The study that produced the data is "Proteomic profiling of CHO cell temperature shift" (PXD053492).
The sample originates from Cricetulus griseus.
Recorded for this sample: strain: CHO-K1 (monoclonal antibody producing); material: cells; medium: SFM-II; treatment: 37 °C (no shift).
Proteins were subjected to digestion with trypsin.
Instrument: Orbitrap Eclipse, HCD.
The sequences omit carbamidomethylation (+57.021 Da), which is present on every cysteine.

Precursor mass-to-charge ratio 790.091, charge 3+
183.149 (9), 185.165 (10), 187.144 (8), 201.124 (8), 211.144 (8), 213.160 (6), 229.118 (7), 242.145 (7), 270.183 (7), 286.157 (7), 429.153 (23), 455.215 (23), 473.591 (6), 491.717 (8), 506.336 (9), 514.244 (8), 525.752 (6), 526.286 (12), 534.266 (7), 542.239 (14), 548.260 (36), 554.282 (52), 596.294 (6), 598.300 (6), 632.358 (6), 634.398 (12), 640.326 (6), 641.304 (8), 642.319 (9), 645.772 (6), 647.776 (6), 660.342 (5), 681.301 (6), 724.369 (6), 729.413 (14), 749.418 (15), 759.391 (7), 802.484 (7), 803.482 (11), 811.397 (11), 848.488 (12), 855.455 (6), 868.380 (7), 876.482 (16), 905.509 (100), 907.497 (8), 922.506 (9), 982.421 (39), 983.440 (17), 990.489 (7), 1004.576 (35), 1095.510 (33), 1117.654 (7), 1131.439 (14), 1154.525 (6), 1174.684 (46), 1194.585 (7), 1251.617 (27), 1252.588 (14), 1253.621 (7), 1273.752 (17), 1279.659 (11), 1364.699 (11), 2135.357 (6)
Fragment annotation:
506.336 y(4)
634.398 y(5) +Q
749.418 y(6) +D
848.488 y(7) +V
905.509 y(8) +G
1004.576 y(9) +V
1117.654 y(10) +L
1174.684 y(11) +G
1273.752 y(12) +V
211.144 b(2) +PI
455.215 b(4) +ED
554.282 b(5) +V
868.380 b(8) +PCG
982.421 b(9) +N
1095.510 b(10) +I
1194.585 b(11) +V
1251.617 b(12) +G
1364.699 b(13) +L
183.149 a(2)
526.286 a(5)
185.165 int(IV-CO)
213.160 int(IV)
270.183 int(IVG)
429.153 int(PCGN)
542.239 int(PCGNI)
641.304 int(PCGNIV)
Potential peptides: {"PIEDVPCGNIVGLVGVDQFLVK": "99%"}
Molecular formula: C107H174N26O32S; Theoretical neutral mass: 2367.2508 Da; Share of listed intensity explained: 62%; Cleavages seen: 14 of 21; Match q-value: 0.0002